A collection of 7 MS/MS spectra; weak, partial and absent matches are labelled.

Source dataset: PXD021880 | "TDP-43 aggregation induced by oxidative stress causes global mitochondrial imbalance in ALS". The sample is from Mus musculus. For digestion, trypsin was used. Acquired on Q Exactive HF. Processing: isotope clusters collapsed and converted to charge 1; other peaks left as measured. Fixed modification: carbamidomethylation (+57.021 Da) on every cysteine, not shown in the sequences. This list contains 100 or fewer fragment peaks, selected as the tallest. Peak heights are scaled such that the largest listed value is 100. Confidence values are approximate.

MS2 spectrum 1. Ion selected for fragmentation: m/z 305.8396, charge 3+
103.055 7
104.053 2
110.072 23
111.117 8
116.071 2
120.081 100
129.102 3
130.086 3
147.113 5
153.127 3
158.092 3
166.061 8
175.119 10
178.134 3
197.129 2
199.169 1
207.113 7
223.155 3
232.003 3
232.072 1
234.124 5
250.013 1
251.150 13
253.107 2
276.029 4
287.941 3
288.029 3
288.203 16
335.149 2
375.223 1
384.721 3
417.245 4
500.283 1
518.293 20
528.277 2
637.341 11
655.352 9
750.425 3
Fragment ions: y1 175.119; y2 288.203; y3 417.245; y4 518.293; y5 655.352; y6 2+ 384.721; y1-NH3 158.092; y4-H2O 500.283; y5-H2O 637.341; y6-H2O 750.425; LH-CO internal 223.155; LH internal 251.150; immonium H 110.072; immonium F 120.081
Rank 1: FLHTEIR
Chance of being right: 99%
Mods: none
Chemical formula: C42H66N12O11
Precursor error: -0.5 ppm
Bonds covered: 6 of 6

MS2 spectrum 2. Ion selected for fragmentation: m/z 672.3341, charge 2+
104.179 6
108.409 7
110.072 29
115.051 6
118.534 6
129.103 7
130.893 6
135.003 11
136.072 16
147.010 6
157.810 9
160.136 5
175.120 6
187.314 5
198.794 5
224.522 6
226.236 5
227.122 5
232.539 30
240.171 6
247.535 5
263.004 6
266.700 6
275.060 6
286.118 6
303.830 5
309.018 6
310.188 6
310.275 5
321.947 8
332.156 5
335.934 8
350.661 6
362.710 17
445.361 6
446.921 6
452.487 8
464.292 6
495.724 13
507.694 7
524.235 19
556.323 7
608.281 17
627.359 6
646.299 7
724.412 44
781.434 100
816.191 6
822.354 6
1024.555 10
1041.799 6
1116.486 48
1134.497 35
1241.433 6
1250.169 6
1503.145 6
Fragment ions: -
Rank 1: unidentified

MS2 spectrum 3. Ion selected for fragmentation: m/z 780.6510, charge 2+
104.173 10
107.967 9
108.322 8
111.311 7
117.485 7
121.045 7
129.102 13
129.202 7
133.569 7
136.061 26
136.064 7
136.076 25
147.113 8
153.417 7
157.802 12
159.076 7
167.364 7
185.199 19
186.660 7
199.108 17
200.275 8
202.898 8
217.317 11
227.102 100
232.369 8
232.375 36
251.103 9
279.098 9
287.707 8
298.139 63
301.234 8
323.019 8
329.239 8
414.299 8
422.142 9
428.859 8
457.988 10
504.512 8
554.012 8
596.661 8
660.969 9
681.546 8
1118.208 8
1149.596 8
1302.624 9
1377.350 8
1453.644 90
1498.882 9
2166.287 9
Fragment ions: -
Rank 1: no confident match

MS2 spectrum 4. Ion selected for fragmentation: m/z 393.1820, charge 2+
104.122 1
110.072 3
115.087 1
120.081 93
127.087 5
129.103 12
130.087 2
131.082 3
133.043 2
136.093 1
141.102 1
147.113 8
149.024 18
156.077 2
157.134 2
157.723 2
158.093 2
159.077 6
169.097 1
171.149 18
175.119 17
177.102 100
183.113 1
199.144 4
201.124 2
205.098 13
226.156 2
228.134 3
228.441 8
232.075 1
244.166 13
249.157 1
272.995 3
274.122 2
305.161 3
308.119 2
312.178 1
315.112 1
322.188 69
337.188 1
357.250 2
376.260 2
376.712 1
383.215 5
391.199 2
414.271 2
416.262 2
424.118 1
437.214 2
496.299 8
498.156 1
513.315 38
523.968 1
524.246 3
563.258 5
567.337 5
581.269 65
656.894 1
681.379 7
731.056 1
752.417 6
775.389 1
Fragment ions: y1 175.119; y2 322.188; y3 437.214; y4 524.246; y5 581.269; b2 205.098; y1-NH3 158.093; y2-NH3 305.161; y5-H2O 563.258; a2 177.102; immonium F 120.081
Rank 1: GFGSDFR
Chance of being right: 90%
Mods: none
Chemical formula: C35H48N10O11
Precursor error: -1.2 ppm
Bonds covered: 5 of 6

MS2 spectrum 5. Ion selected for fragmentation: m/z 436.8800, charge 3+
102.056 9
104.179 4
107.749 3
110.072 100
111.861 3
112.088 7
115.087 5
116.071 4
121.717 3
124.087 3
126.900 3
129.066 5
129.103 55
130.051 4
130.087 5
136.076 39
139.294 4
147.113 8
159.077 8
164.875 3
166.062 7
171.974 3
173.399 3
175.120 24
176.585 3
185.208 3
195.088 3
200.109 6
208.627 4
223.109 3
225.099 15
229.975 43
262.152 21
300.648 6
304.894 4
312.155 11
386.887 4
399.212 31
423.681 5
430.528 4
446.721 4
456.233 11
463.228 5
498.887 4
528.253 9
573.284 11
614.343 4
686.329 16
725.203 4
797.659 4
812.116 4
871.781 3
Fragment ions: -
Rank 1: unknown

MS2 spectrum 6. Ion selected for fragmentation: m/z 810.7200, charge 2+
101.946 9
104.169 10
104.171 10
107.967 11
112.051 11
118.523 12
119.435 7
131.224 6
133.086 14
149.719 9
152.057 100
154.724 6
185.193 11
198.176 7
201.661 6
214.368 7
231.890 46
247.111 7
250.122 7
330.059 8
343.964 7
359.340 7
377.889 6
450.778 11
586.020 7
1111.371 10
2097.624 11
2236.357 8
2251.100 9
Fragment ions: -
Rank 1: no confident match

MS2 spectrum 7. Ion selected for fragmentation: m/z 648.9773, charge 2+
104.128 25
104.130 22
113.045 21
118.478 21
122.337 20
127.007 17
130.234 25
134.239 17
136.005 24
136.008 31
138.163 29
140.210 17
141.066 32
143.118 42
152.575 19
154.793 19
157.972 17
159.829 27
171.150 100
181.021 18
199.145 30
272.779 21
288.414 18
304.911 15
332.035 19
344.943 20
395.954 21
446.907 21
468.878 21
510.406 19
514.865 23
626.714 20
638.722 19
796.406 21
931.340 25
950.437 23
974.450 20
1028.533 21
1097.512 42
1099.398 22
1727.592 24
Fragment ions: -
Rank 1: no reliable match